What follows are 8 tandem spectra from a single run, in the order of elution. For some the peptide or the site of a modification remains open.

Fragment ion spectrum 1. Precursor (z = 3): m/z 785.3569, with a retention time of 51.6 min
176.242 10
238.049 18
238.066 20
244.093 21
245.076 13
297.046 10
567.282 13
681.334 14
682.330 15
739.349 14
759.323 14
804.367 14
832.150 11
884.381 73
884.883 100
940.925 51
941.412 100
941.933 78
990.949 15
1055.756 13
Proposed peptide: AGDEVIC[Carbamidomethyl]MDEVYGGTNRYFR via the M+2 peak (high)
Mods: carbamidomethylation on C7
Intensity explained: 46%
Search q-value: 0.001
Protein: Cystathionine gamma-lyase (Cth, P18757)
Peak annotations: {"884.883": "y14^2+i", "884.381": "y14^2", "940.925": "y15^2", "244.093": "b3", "681.334": "y11^2", "804.367": "y13^2", "567.282": "y9^2"}

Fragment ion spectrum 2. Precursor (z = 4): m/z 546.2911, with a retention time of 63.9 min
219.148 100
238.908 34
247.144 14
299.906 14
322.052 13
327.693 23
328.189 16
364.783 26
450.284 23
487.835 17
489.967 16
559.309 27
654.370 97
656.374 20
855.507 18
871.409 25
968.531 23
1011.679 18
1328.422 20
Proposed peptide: VFMQHIDVLENSLGFKFR via the M+2 peak (high)
Mods: none
Intensity explained: 59%
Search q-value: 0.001
Peak annotations: {"219.148": "a2", "654.370": "y5", "871.409": "b7", "968.531": "y8", "450.284": "y3", "327.693": "y5^2", "328.189": "int. IDV", "247.144": "b2"}

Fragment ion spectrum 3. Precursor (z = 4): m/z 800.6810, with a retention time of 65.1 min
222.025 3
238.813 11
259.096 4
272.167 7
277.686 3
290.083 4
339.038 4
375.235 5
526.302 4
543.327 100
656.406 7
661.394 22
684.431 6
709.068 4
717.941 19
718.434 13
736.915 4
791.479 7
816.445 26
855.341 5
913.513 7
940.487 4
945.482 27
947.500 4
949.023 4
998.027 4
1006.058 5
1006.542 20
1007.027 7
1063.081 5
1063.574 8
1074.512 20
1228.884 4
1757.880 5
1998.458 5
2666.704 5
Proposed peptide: KLSLELGGKNPAIIFEDANLEEC[Carbamidomethyl]IPATVR via the M+2 peak (low) / KLSLELGGKNPAIIFEDAN[Deamidated]LEEC[Carbamidomethyl]IPATVR via the M+1 peak (very low)
Deamidation and a 13C precursor both add about 1 Da.
Peak annotations for the first candidate: {"543.327": "y5", "945.482": "y8", "816.445": "y7", "661.394": "b13^2", "1074.512": "y9", "717.941": "b14^2", "791.479": "b15^2", "272.167": "y5^2", "913.513": "b17^2", "656.406": "y6", "684.431": "b6", "375.235": "y3", "1006.058": "b19^2", "526.302": "y5-NH3", "949.023": "b18^2", "290.083": "int. EC[Carbamidomethyl]"}

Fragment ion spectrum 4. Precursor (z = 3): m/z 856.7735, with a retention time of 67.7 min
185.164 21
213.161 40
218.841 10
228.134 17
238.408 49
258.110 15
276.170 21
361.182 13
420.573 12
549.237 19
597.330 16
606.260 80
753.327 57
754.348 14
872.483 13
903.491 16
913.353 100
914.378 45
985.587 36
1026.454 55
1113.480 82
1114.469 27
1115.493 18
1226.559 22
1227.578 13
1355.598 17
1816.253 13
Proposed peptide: VLFKPGTIEVQELSLC[Carbamidomethyl]FGGMADR via the M+1 peak (very high)
Mods: carbamidomethylation on C16
Intensity explained: 69%
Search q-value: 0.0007
Protein: Xanthine dehydrogenase/oxidase (Xdh, P22985)
Peak annotations: {"913.353": "y8", "1113.480": "y10", "606.260": "y6", "753.327": "y7", "1026.454": "y9", "213.161": "b2", "985.587": "b9", "1226.559": "y11", "185.164": "a2", "276.170": "int. FK", "549.237": "y5", "228.134": "int. VQ", "1355.598": "y12", "361.182": "y3"}

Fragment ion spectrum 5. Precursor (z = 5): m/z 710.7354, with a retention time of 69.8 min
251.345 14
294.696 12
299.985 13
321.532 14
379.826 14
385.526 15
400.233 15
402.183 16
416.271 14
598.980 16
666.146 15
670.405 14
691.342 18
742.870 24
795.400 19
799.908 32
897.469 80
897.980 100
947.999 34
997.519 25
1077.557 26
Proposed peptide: AEWC[Carbamidomethyl]QIFDGTDAC[Carbamidomethyl]VTPVLTLEEALHHQHNR via the M+2 peak (low)
Peak annotations: {"897.469": "y15^2", "947.999": "y16^2", "1077.557": "y18^2", "997.519": "y17^2", "742.870": "y12^2", "691.342": "y5", "402.183": "int. C[Carbamidomethyl]QI"}

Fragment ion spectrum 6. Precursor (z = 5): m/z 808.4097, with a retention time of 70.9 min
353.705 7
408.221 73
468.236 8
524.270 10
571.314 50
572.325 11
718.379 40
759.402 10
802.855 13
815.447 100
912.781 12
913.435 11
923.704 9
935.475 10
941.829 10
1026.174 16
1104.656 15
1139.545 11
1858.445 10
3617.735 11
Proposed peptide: LKAYLMSQPLAYHTPDC[Carbamidomethyl]GKQGFIDLPEFPFGLEPR via the M+2 peak (low)
Peak annotations: {"815.447": "y7", "408.221": "y7^2", "571.314": "y5", "718.379": "y6", "3617.735": "b32-H2O"}

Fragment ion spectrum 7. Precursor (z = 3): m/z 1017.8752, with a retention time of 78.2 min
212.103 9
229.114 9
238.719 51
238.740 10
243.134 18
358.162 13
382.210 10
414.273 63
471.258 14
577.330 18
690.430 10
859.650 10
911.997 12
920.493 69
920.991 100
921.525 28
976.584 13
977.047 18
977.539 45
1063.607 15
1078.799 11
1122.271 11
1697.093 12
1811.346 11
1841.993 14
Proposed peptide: GIEAGAEDLEILPNGLTFFSTGLKYPGIK via the M+1 peak (low) / GIEAGAEDLEILPN[Deamidated]GLTFFSTGLKYPGIK (very low)
Deamidation and a 13C precursor both add about 1 Da.
Peak annotations for the first candidate: {"920.991": "y17^2+i", "920.493": "y17^2", "414.273": "y4", "977.047": "y18^2", "577.330": "y5", "1063.607": "y10", "358.162": "int. EDL", "976.584": "y9", "911.997": "y17-NH3^2", "382.210": "int. LPNG"}

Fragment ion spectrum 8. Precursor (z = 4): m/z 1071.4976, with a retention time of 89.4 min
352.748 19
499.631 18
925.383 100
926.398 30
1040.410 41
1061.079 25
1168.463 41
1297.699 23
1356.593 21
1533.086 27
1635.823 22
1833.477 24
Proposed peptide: KFPSSTFEQVSQLVKEVVSLTEEC[Carbamidomethyl]C[Carbamidomethyl]AEGADPNC[Carbamidomethyl]YDTR via the M+2 peak (low)
Peak annotations: {"925.383": "y7", "1040.410": "y8", "1168.463": "y10", "1061.079": "b19^2"}

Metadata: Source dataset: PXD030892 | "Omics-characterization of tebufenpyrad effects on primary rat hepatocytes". Taxon: Rattus norvegicus. The study examines how the pesticide and mitochondrial complex I inhibitor tebufenpyrad affects liver cells using proteomics. Primary rat hepatocytes were exposed for 24 hours to tebufenpyrad or a DMSO solvent control in triplicate, and both cell lysates and culture media (secretome) were analysed. Cells lysed in IP lysis buffer; media proteins acetone-precipitated; urea denaturation, TCEP reduction, iodoacetamide alkylation, trypsin digestion, C18 tip desalting; LC-MS/MS on Q Exactive. Experimental condition: treatment: vehicle (DMSO); dose: 0 µM (1% DMSO); time: 24 h. Proteolysis: trypsin. Which instrument? Q Exactive.